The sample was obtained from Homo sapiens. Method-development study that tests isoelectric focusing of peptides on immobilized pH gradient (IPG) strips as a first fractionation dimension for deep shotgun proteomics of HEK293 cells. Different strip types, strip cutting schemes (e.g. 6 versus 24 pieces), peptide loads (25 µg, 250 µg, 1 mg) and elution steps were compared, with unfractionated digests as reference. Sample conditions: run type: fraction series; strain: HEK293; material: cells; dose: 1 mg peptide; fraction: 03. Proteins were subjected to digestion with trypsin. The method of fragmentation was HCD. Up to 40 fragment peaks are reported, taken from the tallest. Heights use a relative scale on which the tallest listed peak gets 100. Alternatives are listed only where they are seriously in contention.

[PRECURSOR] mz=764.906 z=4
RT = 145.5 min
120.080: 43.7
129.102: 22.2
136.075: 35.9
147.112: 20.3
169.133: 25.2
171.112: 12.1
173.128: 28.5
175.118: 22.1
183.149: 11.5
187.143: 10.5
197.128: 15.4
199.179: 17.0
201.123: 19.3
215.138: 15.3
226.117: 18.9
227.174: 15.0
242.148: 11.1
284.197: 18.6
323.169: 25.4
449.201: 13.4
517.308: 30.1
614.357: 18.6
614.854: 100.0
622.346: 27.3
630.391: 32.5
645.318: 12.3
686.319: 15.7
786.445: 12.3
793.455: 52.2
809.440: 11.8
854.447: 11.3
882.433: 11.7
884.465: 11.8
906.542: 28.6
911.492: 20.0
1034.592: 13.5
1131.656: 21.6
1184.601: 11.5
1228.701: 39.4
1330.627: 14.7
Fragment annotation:
y1 175.118
y4 517.308
y5 630.391
y6 793.455
y7 906.542
y8 1034.592
y9 1131.656
y10 1228.701
y10(2+) 614.854
b2 171.112
b3 284.197
b12 1184.601
int. PV-28 169.133
int. LS-28 173.128
int. LT-28 187.143
int. PV 197.128
int. LL-28 199.179
int. LS 201.123
int. LT 215.138
int. QP 226.117
int. LL 227.174
int. QL 242.148
int. PPQ 323.169
int. LGYD 449.201
int. PVLGYD 645.318
immonium Y 136.075
Best match: GLLSQPGPSSLM[Oxidation]PVLGYDPPQLYLTQLR
Probability: 0.90
Calculated monoisotopic mass: 3055.6052 Da | Explained intensity: 72% | Cleavages seen: 11 of 27 | Protein's organism: Homo sapiens | Residues whose order the peaks leave open: G1-L2, S4-M12, P13-D18, T25-L27